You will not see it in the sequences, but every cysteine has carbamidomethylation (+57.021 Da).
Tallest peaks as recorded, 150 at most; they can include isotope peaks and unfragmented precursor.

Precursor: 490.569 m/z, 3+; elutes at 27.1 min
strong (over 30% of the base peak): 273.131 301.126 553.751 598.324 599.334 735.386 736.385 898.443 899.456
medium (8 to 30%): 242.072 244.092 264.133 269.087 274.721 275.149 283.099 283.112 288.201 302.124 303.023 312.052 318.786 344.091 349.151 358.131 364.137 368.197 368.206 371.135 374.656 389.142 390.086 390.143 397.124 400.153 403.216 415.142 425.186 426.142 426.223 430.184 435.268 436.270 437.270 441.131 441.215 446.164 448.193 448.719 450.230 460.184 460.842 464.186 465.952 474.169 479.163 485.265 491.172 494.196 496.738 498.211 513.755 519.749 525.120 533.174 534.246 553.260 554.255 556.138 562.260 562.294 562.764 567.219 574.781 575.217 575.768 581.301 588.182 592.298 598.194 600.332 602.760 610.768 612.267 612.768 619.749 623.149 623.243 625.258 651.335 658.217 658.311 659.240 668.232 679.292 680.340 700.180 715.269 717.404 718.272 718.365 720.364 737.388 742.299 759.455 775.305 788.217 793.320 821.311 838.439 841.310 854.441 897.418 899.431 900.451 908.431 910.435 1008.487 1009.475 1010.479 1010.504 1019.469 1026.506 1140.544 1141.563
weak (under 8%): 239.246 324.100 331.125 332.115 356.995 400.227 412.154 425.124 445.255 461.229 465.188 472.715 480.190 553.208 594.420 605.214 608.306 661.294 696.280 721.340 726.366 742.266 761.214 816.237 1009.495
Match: LTDNQYHYFLR
ID confidence: secure, 99%
Modifications: none
Theoretical neutral mass: 1468.7099 Da
Share of listed intensity explained: 29%
Bonds covered: 7 of 10
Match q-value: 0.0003
Observed mass: 1468.685 Da
Order not fixed by the main ion series: L1-D3, L10-R11
Peak assignments: y4 = 598.324 | y6 = 898.443 | y5 = 735.386 | y5 isotope = 736.385 | y5 2nd isotope = 737.388 | YHY internal = 464.186 | y3 = 435.268 | HYF internal = 448.193 | DNQ internal = 358.131 | y2 = 288.201 | y8-NH3²⁺ isotope = 562.764 | y4-NH3 = 581.301 | y7 = 1026.506 | y5-NH3 = 718.365 | y7-NH3 = 1009.475 | y8-NH3²⁺ = 562.260 | y6-NH3²⁺ = 441.215 | y5²⁺ = 368.197 | y7-NH3 isotope = 1010.479 | y3 isotope = 436.270 | y8 = 1140.544 | y7²⁺ = 513.755 | YHY internal isotope = 465.188

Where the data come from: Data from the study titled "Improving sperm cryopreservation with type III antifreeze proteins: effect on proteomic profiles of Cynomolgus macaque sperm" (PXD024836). Experimental condition: organism: Macaca fascicularis; material: sperm. Digestion was done with trypsin. Measured on timsTOF Pro.